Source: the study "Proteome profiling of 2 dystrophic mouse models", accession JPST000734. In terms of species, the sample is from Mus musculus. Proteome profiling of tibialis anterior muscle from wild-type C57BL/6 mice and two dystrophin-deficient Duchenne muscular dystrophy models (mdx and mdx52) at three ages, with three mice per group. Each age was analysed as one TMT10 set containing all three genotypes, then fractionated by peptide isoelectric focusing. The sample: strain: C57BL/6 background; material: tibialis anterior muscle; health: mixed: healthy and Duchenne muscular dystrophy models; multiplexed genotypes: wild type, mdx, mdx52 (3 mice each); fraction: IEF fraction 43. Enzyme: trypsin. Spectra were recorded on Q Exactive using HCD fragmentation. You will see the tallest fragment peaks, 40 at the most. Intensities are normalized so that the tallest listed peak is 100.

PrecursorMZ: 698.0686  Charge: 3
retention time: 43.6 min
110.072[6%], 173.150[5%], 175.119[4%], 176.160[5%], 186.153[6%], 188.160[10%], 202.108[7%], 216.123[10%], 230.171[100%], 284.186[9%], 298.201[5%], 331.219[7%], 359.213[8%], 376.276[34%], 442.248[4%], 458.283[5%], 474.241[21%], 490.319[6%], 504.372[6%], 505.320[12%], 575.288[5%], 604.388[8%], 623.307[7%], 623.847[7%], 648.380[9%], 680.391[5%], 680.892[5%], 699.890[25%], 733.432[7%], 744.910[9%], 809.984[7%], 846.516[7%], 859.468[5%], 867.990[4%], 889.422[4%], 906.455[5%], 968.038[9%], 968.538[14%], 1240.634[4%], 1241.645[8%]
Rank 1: (+229.16)-EDTWQK(+229.16)LEVEK(+229.16)
Posterior probability: 99%
Runners-up: none
Modifications: a TMT 6/10/11-plex tag on the N-terminus, a TMT 6/10/11-plex tag on K6 and a TMT 6/10/11-plex tag on K11
Chemical formula: C86[13C]12H157N18[15N]3O28
Monoisotopic mass: 2091.1821 Da
Bonds covered: 9 of 10
Source protein: Chymase (Cma1, P21844)
Observed mass: 2091.184 Da
Residues whose order the peaks leave open: W4-Q5
Labelled peaks:
230.171	intact tag
331.219	a1
359.213	b1
376.276	y1
474.241	b2
505.320	y2
575.288	b3
604.388	y3
623.847	b6^2+
680.391	b7^2+
680.892	b7^2+ M+1
733.432	y4
744.910	b8^2+
809.984	y9^2+
846.516	y5
889.422	b5